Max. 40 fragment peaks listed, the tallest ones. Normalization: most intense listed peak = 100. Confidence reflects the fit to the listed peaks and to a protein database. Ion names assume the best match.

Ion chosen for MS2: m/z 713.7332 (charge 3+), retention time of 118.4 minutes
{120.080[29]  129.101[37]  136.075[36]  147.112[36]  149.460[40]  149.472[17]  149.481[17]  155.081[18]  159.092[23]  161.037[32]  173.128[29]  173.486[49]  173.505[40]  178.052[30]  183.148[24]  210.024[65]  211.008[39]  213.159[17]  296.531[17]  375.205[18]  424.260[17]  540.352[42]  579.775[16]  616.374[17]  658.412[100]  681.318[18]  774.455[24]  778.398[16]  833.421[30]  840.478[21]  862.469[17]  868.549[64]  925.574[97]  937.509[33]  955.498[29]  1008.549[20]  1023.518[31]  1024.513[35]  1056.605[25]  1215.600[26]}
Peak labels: 147.112: y(1), 658.412: y(6), 868.549: y(8), 925.574: y(9), 1056.605: y(10), 540.352: b(5), 840.478: b(8), 833.421: b(16)++, 129.101: y(1)-H2O, 424.260: b(4)-NH3, 937.509: b(9)-H2O
Rank 1: KNVVVTQADQMGPLPSTLIK
Probability: 90%
Alternatives: nothing close
Modifications: none; Calculated mass: 2138.1769 Da; Precursor mass error: +0.4 ppm; Explained intensity: 39%; Bond coverage: 8 of 19; Taxon: Mus musculus

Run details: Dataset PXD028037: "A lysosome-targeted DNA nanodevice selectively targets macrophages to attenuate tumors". This one is from Mus musculus. The digesting enzyme was trypsin. The instrument was Orbitrap Fusion Lumos, and the fragmentation method was HCD.